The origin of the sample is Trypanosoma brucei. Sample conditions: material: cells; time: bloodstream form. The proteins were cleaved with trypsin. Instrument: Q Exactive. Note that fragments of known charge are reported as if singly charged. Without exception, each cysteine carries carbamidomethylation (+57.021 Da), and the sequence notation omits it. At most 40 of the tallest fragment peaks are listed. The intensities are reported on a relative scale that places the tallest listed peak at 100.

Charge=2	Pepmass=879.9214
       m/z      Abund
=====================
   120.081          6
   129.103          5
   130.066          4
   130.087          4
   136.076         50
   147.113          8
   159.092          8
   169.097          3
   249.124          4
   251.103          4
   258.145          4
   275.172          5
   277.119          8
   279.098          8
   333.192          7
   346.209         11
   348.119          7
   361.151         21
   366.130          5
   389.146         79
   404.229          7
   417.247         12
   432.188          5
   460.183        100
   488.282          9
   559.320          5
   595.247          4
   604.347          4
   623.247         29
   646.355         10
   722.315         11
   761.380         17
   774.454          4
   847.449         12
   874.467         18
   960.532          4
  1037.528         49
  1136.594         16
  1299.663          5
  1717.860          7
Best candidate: (pyro)-QNYAYVYLDSAAAAQK
Match confidence: high
Mods: cyclisation to pyroglutamate on the N-terminus
Mass error: +1.2 ppm
Share of listed intensity explained: 82%
Backbone bonds with an ion: 13 of 15
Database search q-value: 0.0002
Measured neutral mass: 1757.828 Da
Order not shown by the fragments: Q1-Y3
Identified fragments:
| m/z | ion |
|---|---|
| 147.113 | y(1)+ |
| 275.172 | y(2)+ |
| 346.209 | y(3)+ |
| 417.247 | y(4)+ |
| 488.282 | y(5)+ |
| 559.320 | y(6)+ |
| 646.355 | y(7)+ |
| 761.380 | y(8)+ |
| 874.467 | y(9)+ |
| 1037.528 | y(10)+ |
| 1136.594 | y(11)+ |
| 1299.663 | y(12)+ |
| 389.146 | b(3)+ |
| 460.183 | b(4)+ |
| 623.247 | b(5)+ |
| 722.315 | b(6)+ |
| 129.103 | y(1)-H2O+ |
| 130.087 | y(1)-NH3+ |
| 258.145 | y(2)-NH3+ |
| 361.151 | a(3)+ |
| 432.188 | a(4)+ |
| 136.076 | immonium Y |